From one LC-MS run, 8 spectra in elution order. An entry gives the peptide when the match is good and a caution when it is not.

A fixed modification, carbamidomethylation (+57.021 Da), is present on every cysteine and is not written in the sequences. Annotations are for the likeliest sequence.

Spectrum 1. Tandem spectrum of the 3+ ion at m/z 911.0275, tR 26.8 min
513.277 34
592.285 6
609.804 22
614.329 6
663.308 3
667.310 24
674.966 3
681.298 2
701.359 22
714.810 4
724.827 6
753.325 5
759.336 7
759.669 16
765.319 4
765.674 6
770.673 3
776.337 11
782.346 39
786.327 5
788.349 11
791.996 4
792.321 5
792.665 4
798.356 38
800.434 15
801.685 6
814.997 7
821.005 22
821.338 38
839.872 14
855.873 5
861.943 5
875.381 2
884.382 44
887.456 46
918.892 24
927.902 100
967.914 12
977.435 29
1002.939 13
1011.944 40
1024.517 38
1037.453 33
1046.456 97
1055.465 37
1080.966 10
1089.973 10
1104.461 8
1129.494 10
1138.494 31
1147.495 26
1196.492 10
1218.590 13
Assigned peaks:
513.277  y5
609.804  y12(2+)
614.329  y6
667.310  y13(2+)
701.359  y7
724.827  y14(2+)
798.356  y15(2+)
800.434  y8
855.873  y16(2+)
875.381  y17-H2O(2+)
884.382  y17(2+)
887.456  y9
918.892  y18-H2O(2+)
927.902  y18(2+)
977.435  y19(2+)
1011.944  y20-H3PO4(2+)
1024.517  y10
1055.465  y21-H3PO4(2+)
1104.461  y21(2+)
1147.495  y23-H3PO4(2+)
1196.492  y23(2+)
1218.590  y12
Candidate: ATS(ph)PSSS(ph)VSGDFDDGHHSVSTPGPSR (0.75) or AT(ph)SPSSS(ph)VSGDFDDGHHSVSTPGPSR (0.10) or ATS(ph)PSS(ph)SVSGDFDDGHHSVSTPGPSR (0.05)
These differ only in where the modification sits.

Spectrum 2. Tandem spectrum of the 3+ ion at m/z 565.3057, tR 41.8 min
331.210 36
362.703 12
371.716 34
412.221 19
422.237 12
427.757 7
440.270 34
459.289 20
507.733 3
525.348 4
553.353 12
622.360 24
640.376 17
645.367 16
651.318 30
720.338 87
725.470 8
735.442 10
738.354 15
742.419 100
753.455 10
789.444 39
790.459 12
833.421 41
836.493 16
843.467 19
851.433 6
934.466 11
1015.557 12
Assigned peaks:
371.716  y6(2+)
422.237  y7(2+)
427.757  b8-H3PO4(2+)
459.289  y4
640.376  b6-H3PO4
645.367  y5
651.318  b5
720.338  b6-H2O
738.354  b6
742.419  y6
753.455  b7-H3PO4
833.421  b7-H2O
843.467  y7
851.433  b7
934.466  b8-H2O
Candidate: RTS(ph)IISLTPWKPSK (0.65) or RT(ph)SIISLTPWKPSK (0.35)
These differ only in where the modification sits.

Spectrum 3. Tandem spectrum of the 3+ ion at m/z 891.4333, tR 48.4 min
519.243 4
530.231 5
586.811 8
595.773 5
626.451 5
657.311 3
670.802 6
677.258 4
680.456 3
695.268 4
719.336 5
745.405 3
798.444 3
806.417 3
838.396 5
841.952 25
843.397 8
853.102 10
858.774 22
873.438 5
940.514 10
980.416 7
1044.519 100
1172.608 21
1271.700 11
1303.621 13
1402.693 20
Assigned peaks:
519.243  y4
586.811  y10(2+)
595.773  b12-H3PO4(2+)
695.268  b7-H3PO4
745.405  y6
843.397  y7-NH3
858.774  precursor-H3PO4(3+)
940.514  y17(2+)
980.416  b10-H3PO4
1044.519  y9
1172.608  y10
1271.700  y11
1303.621  b13-H3PO4
1402.693  b14-H3PO4
Candidate: TGS(ph)DHTNPTSPLLVKPSDLLEENK (0.25) or T(ph)GSDHTNPTSPLLVKPSDLLEENK (0.20) or TGSDHTNPTS(ph)PLLVKPSDLLEENK (0.20) or TGSDHT(ph)NPTSPLLVKPSDLLEENK (0.20) or none of these (0.15)
These differ only in where the modification sits.

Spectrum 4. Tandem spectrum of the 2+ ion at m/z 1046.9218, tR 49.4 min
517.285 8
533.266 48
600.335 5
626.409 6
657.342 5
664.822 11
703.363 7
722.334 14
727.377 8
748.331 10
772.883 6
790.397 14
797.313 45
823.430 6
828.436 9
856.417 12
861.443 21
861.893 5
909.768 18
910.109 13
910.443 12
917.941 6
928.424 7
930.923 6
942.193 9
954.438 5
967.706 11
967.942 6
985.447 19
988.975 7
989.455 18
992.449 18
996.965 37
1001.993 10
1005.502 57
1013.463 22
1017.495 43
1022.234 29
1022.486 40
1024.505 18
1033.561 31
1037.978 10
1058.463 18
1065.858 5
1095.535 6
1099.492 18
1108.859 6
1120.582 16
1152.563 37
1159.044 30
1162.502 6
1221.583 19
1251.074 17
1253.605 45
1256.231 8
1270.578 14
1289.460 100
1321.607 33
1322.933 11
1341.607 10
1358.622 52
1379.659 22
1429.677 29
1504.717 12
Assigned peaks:
533.266  y5
703.363  y7
727.377  y15(2+)
790.397  y8
861.443  y9
1024.505  y10
1095.535  y11
1152.563  y12
1253.605  y13
Candidate: S(ph)SSMS(ph)SLTGAYASGIPSSSR (0.20) or SSSMS(ph)S(ph)LTGAYASGIPSSSR (0.10) or S(ph)SSMSS(ph)LTGAYASGIPSSSR (0.10) or SSS(ph)MS(ph)SLTGAYASGIPSSSR (0.10) or none of these (0.50)
These differ only in where the modification sits.

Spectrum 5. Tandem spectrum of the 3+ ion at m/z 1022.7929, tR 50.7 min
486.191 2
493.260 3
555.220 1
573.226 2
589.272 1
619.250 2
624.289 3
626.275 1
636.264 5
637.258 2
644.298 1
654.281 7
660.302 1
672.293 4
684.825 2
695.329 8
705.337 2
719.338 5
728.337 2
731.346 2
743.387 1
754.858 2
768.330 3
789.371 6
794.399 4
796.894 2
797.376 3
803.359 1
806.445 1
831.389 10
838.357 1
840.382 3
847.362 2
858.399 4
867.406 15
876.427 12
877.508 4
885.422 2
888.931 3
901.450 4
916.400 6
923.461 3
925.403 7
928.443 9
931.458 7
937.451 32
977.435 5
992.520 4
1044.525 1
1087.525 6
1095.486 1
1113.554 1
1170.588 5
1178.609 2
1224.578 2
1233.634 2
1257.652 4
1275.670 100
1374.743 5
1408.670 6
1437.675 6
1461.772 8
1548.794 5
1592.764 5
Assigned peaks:
589.272  y7
626.275  b7-H2O
644.298  b7
660.302  y8
731.346  y9
796.894  y17(2+)
831.389  y18-H3PO4(2+)
838.357  b9-H2O
901.450  y11
925.403  b10-H2O
928.443  y20-H3PO4(2+)
977.435  y20(2+)
1087.525  y12
1095.486  b12-H2O
1224.578  y13
1408.670  y15
1592.764  y17
Candidate: GDGVLDSPDSGLPPS(ph)PSPSHWGLAAGGGGGER (0.55) or GDGVLDS(ph)PDSGLPPSPSPSHWGLAAGGGGGER (0.20) or GDGVLDSPDS(ph)GLPPSPSPSHWGLAAGGGGGER (0.10) or none of these (0.15)
These differ only in where the modification sits.

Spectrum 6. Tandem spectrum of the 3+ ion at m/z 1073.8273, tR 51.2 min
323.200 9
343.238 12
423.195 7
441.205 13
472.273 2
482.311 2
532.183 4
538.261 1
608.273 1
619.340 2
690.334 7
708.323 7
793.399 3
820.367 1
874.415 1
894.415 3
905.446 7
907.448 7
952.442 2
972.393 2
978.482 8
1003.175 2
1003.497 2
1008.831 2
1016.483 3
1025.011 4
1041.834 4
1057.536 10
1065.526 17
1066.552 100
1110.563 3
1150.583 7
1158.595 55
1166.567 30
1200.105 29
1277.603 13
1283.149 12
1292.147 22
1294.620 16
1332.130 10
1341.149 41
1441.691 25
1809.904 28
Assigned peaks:
343.238  y3
441.205  b5-H3PO4
472.273  y4
538.261  b6-H3PO4
619.340  y5
793.399  y7
905.446  y17(2+)
907.448  y8
978.482  y9
1057.536  y20-H2O(2+)
1065.526  y10
1066.552  y20(2+)
1158.595  y22(2+)
1166.567  y11
1200.105  y23-H3PO4(2+)
1277.603  y12-NH3
1292.147  y25-H3PO4(2+)
1294.620  y12
1332.130  y25-H2O(2+)
1341.149  y25(2+)
1441.691  y13
1809.904  y17
Candidate: GS(ph)VSQPST(ph)PSPPKPTGIFQTSANSSFEPVK (0.65) or GSVS(ph)QPST(ph)PSPPKPTGIFQTSANSSFEPVK (0.25) or GS(ph)VSQPS(ph)TPSPPKPTGIFQTSANSSFEPVK (0.05)
These differ only in where the modification sits.

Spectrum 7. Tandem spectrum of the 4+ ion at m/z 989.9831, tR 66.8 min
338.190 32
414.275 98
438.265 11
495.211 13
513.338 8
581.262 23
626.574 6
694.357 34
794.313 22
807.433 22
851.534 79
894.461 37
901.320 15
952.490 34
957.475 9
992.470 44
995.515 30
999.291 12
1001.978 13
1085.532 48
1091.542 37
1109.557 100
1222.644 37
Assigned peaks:
581.262  y4
694.357  y5
807.433  y6
894.461  y7
952.490  b18-H3PO4(2+)
992.470  b18-H2O(2+)
995.515  y8
1085.532  b20(2+)
1091.542  y9-H2O
1109.557  y9
1222.644  y10
Candidate: GILSLPHQAS(ph)PVSRT(ph)PSLPAVDTSYINTSLIQDYR (0.30) or GILS(ph)LPHQAS(ph)PVSRTPSLPAVDTSYINTSLIQDYR (0.15) or GILSLPHQAS(ph)PVS(ph)RTPSLPAVDTSYINTSLIQDYR (0.15) or GILSLPHQAS(ph)PVSRTPS(ph)LPAVDTSYINTSLIQDYR (0.05) or none of these (0.35)
These differ only in where the modification sits.

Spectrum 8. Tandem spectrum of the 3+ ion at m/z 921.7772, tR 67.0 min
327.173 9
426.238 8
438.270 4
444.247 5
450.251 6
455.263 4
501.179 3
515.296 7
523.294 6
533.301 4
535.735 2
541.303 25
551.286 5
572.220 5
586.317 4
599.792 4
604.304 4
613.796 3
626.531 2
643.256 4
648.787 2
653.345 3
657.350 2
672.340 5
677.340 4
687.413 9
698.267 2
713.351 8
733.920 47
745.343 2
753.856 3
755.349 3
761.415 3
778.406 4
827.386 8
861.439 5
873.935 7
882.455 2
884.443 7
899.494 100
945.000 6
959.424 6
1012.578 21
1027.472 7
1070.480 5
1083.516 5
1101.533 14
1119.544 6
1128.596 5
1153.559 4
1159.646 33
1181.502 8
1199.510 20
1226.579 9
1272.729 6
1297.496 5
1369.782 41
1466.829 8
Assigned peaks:
450.251  y8(2+)
455.263  int PPLF
535.735  b9-H3PO4(2+)
648.787  b11-H3PO4(2+)
687.413  y6
733.920  y13(2+)
753.856  b13-H3PO4(2+)
827.386  b14-H3PO4(2+)
899.494  y8
1012.578  y9
1159.646  y10
1199.510  b10-H3PO4
1272.729  y11
1297.496  b10
1369.782  y12
1466.829  y13
Candidate: RSS(ph)KSFS(ph)LDEPPLFIPDNIATIR (0.15) or RSSKS(ph)FS(ph)LDEPPLFIPDNIATIR (0.15) or RS(ph)SKSFS(ph)LDEPPLFIPDNIATIR (0.15) or RSS(ph)KS(ph)FSLDEPPLFIPDNIATIR (0.15) or none of these (0.40)
These differ only in where the modification sits.

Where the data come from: The sample comes from Homo sapiens. Sample conditions: strain: P31/FUJ; material: acute myeloid leukaemia cell line cells; health: acute myeloid leukaemia; treatment: cytarabine; dose: 2 µM; time: 24 h; extract: phosphopeptide enrichment (TiO2). The proteins underwent trypsin digestion. Spectra from Q Exactive.